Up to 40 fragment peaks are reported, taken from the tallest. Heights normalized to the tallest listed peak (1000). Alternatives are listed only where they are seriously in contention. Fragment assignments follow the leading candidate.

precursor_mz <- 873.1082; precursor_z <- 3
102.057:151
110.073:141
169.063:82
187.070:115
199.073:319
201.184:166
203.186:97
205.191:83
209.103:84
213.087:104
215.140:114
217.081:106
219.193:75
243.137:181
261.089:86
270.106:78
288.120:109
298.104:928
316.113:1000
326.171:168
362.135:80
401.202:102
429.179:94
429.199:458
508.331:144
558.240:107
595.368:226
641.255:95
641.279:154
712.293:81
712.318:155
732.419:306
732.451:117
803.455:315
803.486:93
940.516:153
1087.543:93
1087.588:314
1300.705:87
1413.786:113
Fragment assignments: 508.33 = y2 +GK(+304.21) | 595.37 = y3 +S | 732.42 = y4 +H | 803.46 = y5 +A | 940.52 = y6 +H | 1087.59 = y7 +F | 1300.71 = y9 +NV | 1413.79 = y10 +I | 187.07 = b2 +(+42.01)-GS | 316.11 = b3 +E | 429.20 = b4 +L | 558.24 = b5 +E | 169.06 = b2-H2O | 298.10 = b3-H2O | 641.28 = b6-H2O | 712.32 = b7-H2O | 288.12 = a3 | 401.20 = a4 | 209.10 = internal HA | 217.08 = internal SE | 261.09 = internal ME | 362.14 = internal MET | 110.07 = imm H
Proposed peptides:
1. (+42.01)-GSELETAMETLINVFHAHSGK(+304.21) (99%)
Modifications: acetylation on the N-terminus and an iTRAQ 8-plex tag on K21
Chemical formula: C107[13C]7H181N30[15N]O37S
Precursor mass error: -5.1 ppm
Source protein: Protein S100-A1 (S100A1, A0ABI7WT76)
Taxon: Felis catus
Order not shown by the fragments: G1-S2, T6-L11, N13-V14, G20-K21

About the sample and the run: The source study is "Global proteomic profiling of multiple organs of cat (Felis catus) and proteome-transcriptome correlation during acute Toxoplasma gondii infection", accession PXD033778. The biological material was derived from Felis catus. Conditions of this sample: time: 7 days post-infection. Digestion enzyme: trypsin. MS instrument: TripleTOF 5600.